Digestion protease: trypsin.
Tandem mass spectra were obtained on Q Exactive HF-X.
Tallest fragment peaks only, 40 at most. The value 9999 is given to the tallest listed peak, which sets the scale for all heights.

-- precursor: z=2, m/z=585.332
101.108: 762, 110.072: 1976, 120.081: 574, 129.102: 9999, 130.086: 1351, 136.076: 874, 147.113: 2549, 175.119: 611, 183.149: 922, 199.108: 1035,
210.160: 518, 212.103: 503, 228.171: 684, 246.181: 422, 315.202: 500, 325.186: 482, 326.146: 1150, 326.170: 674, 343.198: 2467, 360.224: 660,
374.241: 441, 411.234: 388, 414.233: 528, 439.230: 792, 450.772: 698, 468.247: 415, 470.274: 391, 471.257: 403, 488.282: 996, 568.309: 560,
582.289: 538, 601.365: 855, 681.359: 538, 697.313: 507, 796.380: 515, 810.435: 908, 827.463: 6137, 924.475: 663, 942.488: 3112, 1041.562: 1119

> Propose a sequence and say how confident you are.
KVDVYGYVVK
Confidence: 0.99

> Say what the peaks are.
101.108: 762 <a1>, 110.072: 1976 <?>, 120.081: 574 <?>, 129.102: 9999 <y1-H2O>, 130.086: 1351 <y1-NH3>, 136.076: 874 <imm Y>, 147.113: 2549 <y1>, 175.119: 611 <?>, 183.149: 922 <?>, 199.108: 1035 <?>,
210.160: 518 <b2-H2O>, 212.103: 503 <?>, 228.171: 684 <b2>, 246.181: 422 <y2>, 315.202: 500 <a3>, 325.186: 482 <b3-H2O>, 326.146: 1150 <?>, 326.170: 674 <b3-NH3>, 343.198: 2467 <b3>, 360.224: 660 <?>,
374.241: 441 <?>, 411.234: 388 <?>, 414.233: 528 <y7++>, 439.230: 792 <?>, 450.772: 698 <?>, 468.247: 415 <?>, 470.274: 391 <?>, 471.257: 403 <?>, 488.282: 996 <?>, 568.309: 560 <?>,
582.289: 538 <?>, 601.365: 855 <?>, 681.359: 538 <?>, 697.313: 507 <?>, 796.380: 515 <?>, 810.435: 908 <y7-NH3>, 827.463: 6137 <y7>, 924.475: 663 <b8>, 942.488: 3112 <y8>, 1041.562: 1119 <y9>

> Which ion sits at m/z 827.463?
m/z 827.463 is assigned as y7, that is, the last 7 residues (VYGYVVK), charge 1+.

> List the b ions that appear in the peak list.
b2, b3 and b8.

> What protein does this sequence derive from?
Receptor-type tyrosine-protein phosphatase C (PTPRC, P08575, Homo sapiens), residues 878 to 887.

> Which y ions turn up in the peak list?
y1, y2, y7, y8 and y9.